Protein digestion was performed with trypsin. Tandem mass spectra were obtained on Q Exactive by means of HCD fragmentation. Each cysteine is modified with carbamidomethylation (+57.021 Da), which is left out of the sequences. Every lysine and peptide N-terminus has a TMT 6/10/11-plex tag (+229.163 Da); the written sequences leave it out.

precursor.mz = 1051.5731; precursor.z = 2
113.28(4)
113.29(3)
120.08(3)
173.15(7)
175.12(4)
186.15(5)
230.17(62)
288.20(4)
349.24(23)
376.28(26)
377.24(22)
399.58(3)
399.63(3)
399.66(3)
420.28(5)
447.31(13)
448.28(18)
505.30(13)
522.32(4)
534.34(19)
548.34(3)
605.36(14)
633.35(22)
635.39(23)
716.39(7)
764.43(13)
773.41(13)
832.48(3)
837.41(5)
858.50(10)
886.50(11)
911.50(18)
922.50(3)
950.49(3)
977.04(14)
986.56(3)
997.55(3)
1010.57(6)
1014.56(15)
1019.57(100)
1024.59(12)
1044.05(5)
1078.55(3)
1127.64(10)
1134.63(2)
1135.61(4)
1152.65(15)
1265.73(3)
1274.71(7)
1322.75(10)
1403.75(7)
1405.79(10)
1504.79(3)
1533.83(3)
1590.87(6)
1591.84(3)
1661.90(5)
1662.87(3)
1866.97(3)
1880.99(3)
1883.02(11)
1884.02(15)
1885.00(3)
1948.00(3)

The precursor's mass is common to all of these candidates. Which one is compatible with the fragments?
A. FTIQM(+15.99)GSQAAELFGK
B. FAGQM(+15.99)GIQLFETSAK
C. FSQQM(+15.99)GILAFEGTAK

Final answer: B, FAGQM(+15.99)GIQLFETSAK.

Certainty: confident
Fragment ions: 120.08 is imm(F), 230.17 is tag ion, 349.24 is a1, 376.28 is y1, 377.24 is b1, 420.28 is a2, 447.31 is y2, 448.28 is b2, 505.30 is b3, 534.34 is y3, 605.36 is a4, 633.35 is b4, 635.39 is y4, 716.39 is b5-64, 764.43 is y5, 773.41 is b6-64, 837.41 is b6, 886.50 is b7-64, 911.50 is y6, 922.50 is a7, 950.49 is b7, 1014.56 is b8-64, 1019.57 is parent-64^2, 1024.59 is y7, 1078.55 is b8, 1127.64 is b9-64, 1134.63 is y8-18, 1135.61 is y8-17, 1152.65 is y8, 1265.73 is y9, 1274.71 is b10-64, 1322.75 is y10, 1403.75 is b11-64, 1405.79 is y11-64, 1590.87 is y13-64, 1591.84 is b13-64, 1661.90 is y14-64, 1662.87 is b14-64